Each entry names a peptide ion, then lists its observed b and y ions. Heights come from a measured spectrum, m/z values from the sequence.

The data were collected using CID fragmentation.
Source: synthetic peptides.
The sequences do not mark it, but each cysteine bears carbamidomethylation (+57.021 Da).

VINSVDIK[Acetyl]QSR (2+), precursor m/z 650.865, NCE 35
788.426 : 100 = y6; 544.788 : 34 = y9(2+); 560.315 : 29 = y4; 1088.569 : 25 = y9; 513.303 : 18 = b5; 390.210 : 17 = y3;
887.495 : 16 = y7; 974.527 : 15 = y8; 673.399 : 11 = y5; 628.330 : 10 = b6; 741.414 : 8 = b7; 911.520 : 8 = b8;
1039.578 : 8 = b9; 262.151 : 7 = y2; 213.160 : 5 = b2; 327.203 : 5 = b3; 414.235 : 5 = b4; 601.330 : 4 = y10(2+);
1126.610 : 4 = b10; 444.251 : 1 = y7(2+)

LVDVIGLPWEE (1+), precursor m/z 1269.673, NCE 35
560.235 : 100 = y4; 710.445 : 86 = b7; 1122.619 : 46 = b10; 730.341 : 20 = y6; 597.361 : 15 = b6; 993.577 : 14 = b9;
843.425 : 12 = y7; 673.319 : 8 = y5; 942.493 : 5 = y8; 1057.520 : 4 = y9; 463.182 : 2 = y3; 807.497 : 2 = b8;
540.339 : 1 = b5; 1156.589 : 1 = y10

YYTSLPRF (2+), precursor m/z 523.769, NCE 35
515.214 : 100 = b4; 720.404 : 31 = y6; 419.240 : 16 = y3; 327.134 : 13 = b2; 619.356 : 8 = y5; 428.182 : 6 = b3;
441.229 : 6 = b7(2+); 628.298 : 5 = b5; 532.324 : 4 = y4; 166.086 : 2 = y1

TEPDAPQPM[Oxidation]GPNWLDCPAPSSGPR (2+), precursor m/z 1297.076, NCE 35
1182.031 : 100 = y22(2+); 1040.435 : 57 = b10; 928.431 : 55 = y9; 1854.826 : 41 = y17; 1075.991 : 22 = y20(2+); 1043.458 : 14 = y10;
600.310 : 13 = y6; 768.400 : 13 = y8; 1610.738 : 13 = y15; 1665.721 : 10 = b15; 739.326 : 7 = b7; 1156.542 : 7 = y11;
1553.717 : 7 = y14; 1993.842 : 7 = b18; 1550.694 : 6 = b14; 1342.621 : 5 = y12; 1825.752 : 4 = b16; 983.414 : 3 = b9;
514.214 : 2 = b5; 1251.531 : 2 = b12; 1437.610 : 2 = b13; 1757.773 : 1 = y16; 1982.885 : 1 = y18